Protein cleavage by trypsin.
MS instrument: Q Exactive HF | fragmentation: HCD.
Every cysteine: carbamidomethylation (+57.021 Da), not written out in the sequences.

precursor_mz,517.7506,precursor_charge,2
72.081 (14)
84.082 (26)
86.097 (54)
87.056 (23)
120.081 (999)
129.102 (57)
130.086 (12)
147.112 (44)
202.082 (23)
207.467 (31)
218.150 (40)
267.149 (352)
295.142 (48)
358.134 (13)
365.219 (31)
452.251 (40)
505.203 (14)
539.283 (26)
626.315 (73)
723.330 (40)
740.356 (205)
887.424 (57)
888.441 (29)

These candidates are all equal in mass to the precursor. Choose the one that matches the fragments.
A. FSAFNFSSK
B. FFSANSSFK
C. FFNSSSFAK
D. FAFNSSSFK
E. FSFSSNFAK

Choice C (FFNSSSFAK).

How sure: very high
Labelled peaks: {"y1": 147.112, "y2": 218.150, "y3": 365.219, "y4": 452.251, "y5": 539.283, "y6": 626.315, "y7": 740.356, "y8": 887.424, "b2": 295.142, "y1-H2O": 129.102, "y1-NH3": 130.086, "y7-NH3": 723.330, "a2": 267.149, "NS internal": 202.082, "imm. K-NH3": 84.082, "imm. N": 87.056, "imm. F": 120.081}